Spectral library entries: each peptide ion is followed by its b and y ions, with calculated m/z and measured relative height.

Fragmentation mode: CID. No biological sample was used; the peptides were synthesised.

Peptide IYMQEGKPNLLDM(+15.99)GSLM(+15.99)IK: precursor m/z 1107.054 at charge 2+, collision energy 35
407.232 31 y3+
408.195 24 b3+
520.262 27 y9++
520.316 27 y4+
531.258 1 b9++
536.254 59 b4+
607.348 23 y5+
633.825 3 y11++
644.342 25 b11++
664.370 48 y6+
665.296 189 b5+
682.352 27 y12++
722.318 77 b6+
746.399 22 y13++
774.910 21 y14++
775.373 32 b13++
811.405 373 y7+
850.413 270 b7+
903.460 32 y16++
903.942 32 b16++
926.432 144 y8+
947.466 22 b8+
968.981 133 y17++
977.460 81 b17++
1034.002 77 b18++
1039.516 108 y9+
1050.512 45 y18++
1061.508 61 b9+
1152.600 35 y10+
1174.593 76 b10+
1266.643 22 y11+
1287.677 128 b11+
1363.696 999 y12+
1402.703 509 b12+
1491.791 38 y13+
1548.812 220 y14+
1549.739 108 b13+
1606.760 9 b14+
1677.855 45 y15+
1693.792 30 b15+
1805.914 7 y16+
1806.876 34 b16+
1936.954 2 y17+
1953.912 11 b17+

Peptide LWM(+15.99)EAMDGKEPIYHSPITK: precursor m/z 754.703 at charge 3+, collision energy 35
229.652 41 y4++
248.160 91 y2+
273.168 36 y5++
300.171 427 b2+
341.698 117 y6++
361.245 67 y3+
423.229 209 y7++
447.206 111 b3+
458.297 185 y4+
479.771 82 y8++
528.298 961 y9++
539.738 213 b9++
545.329 514 y5+
576.249 220 b4+
604.260 126 b10++
647.286 365 b5+
652.786 210 b11++
656.867 117 y11++
682.388 589 y6+
685.377 622 y12++
709.328 295 b12++
742.891 756 y13++
778.326 105 b6+
808.411 366 y14++
843.930 311 y15++
845.452 612 y7+
859.389 202 b14++
893.353 156 b7+
902.905 258 b15++
950.375 999 b8+
951.432 362 b16++
958.536 293 y8+
1007.974 109 b17++
1055.588 330 y9+
1075.008 130 y18++
1078.470 105 b9+
1184.631 130 y10+
1207.512 335 b10+
1369.747 76 y12+
1417.649 67 b12+
1580.712 24 b13+

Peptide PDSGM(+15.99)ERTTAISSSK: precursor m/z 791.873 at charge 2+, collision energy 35
234.145 7 y2+
300.119 2 b3+
321.177 20 y3+
347.193 1 y7++
357.140 2 b4+
395.163 1 b7++
408.209 81 y4+
475.767 3 y9++
496.211 2 b9++
504.176 3 b5+
521.293 28 y5+
531.730 12 b10++
540.288 3 y10++
588.272 11 b11++
592.330 29 y6+
631.788 9 b12++
633.218 10 b6+
642.317 10 y12++
675.304 8 b13++
685.833 999 y13++
693.378 16 y7+
718.820 18 b14++
743.346 31 y14++
794.425 2 y8+
890.367 7 b8+
950.527 28 y9+
991.415 11 b9+
1062.452 24 b10+
1079.569 8 y10+
1175.536 91 b11+
1226.604 1 y11+
1262.568 20 b12+
1283.626 2 y12+
1349.600 14 b13+
1370.658 3 y13+
1436.632 10 b14+
1485.685 1 y14+

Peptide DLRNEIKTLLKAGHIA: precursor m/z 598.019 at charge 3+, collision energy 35
199.113 9 y4++
203.139 63 y2+
229.118 24 b2+
250.135 1 b4++
314.656 21 b5++
340.198 64 y3+
355.221 31 y7++
371.198 25 b6++
385.219 35 b3+
397.219 86 y4+
411.763 28 y8++
435.246 74 b7++
462.287 265 y9++
468.257 222 y5+
485.769 340 b8++
499.262 89 b4+
526.335 172 y10++
542.311 249 b9++
582.877 591 y11++
628.305 470 b5+
647.398 10 y12++
662.901 258 b11++
698.420 96 b12++
704.420 35 y13++
709.436 423 y7+
726.930 109 b13++
741.389 710 b6+
782.470 67 y14++
795.460 999 b14++
822.520 251 y8+
852.002 60 b15++
869.484 568 b7+
923.567 295 y9+
970.532 14 b8+
1051.662 31 y10+
1083.616 18 b9+
1164.746 2 y11+
1196.700 22 b10+
1324.795 1 b11+

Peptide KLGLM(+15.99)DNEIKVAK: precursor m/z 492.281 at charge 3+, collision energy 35
147.113 19 y1+
150.108 1 b3++
159.113 1 y3++
218.150 38 y2+
223.160 3 y4++
242.186 24 b2+
279.702 89 y5++
280.167 89 b5++
299.208 20 b3+
317.218 66 y3+
337.681 4 b6++
344.224 5 y6++
394.702 7 b7++
412.292 44 b4+
445.313 93 y4+
459.223 106 b8++
515.766 4 b9++
532.276 51 y9++
558.397 115 y5+
559.327 60 b5+
579.813 8 b10++
588.818 18 y10++
617.329 510 y11++
629.347 46 b11++
664.866 178 b12++
673.871 999 y12++
674.354 999 b6+
687.440 40 y6+
788.397 18 b7+
801.483 19 y7+
916.510 21 y8+
917.440 68 b8+
1030.524 30 b9+
1063.545 3 y9+
1158.619 1 b10+
1176.629 1 y10+
1257.687 1 b11+

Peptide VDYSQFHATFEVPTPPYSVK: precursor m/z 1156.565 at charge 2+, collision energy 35
333.213 7 y3+
378.166 7 b3+
465.198 10 b4+
496.277 15 y4+
593.257 57 b5+
593.329 57 y5+
632.335 4 y11++
663.293 20 b11++
682.858 2 y12++
690.382 593 y6+
740.325 37 b6+
761.354 12 b13++
791.430 29 y7+
860.404 34 b15++
860.441 34 y15++
877.384 204 b7+
888.483 776 y8+
908.931 2 b16++
948.421 298 b8+
967.986 74 y17++
987.551 323 y9+
1049.518 999 y18++
1083.513 43 b19++
1107.031 17 y19++
1116.594 215 y10+
1196.537 76 b10+
1263.662 188 y11+
1325.580 308 b11+
1364.710 341 y12+
1424.648 613 b12+
1435.747 283 y13+
1521.701 7 b13+
1572.806 207 y14+
1622.749 187 b14+
1719.801 49 b15+
1719.874 49 y15+
1816.854 4 b16+
1847.933 8 y16+
1979.917 23 b17+

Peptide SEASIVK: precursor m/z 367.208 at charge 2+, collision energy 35
147.113 30 y1+
217.082 442 b2+
246.181 21 y2+
259.171 2 y5++
288.119 48 b3+
323.692 2 y6++
359.265 17 y3+
375.151 2 b4+
446.297 79 y4+
488.235 7 b5+
517.334 999 y5+
587.304 19 b6+
646.377 21 y6+

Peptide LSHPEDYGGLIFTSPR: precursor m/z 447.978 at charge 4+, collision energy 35
175.119 23 y1+
180.106 3 y3++
201.123 38 b2+
230.629 20 y4++
272.172 32 y2+
282.642 8 b5++
304.164 220 y5++
338.182 45 b3+
340.156 30 b6++
359.204 106 y3+
360.706 77 y6++
417.248 82 y7++
421.688 155 b7++
435.235 108 b4+
450.198 7 b8++
460.251 252 y4+
474.269 25 y9++
478.709 120 b9++
530.263 129 y14+++
535.251 999 b10++
555.801 24 y10++
559.274 56 y15+++
564.278 44 b5+
591.793 721 b11++
607.320 302 y5+
665.327 61 b12++
679.305 34 b6+
715.851 10 b13++
720.404 18 y6+
759.367 6 b14++
794.891 4 y14++
833.488 4 y7+
842.368 15 b7+
890.509 1 y8+
899.389 3 b8+
956.411 67 b9+
1069.495 112 b10+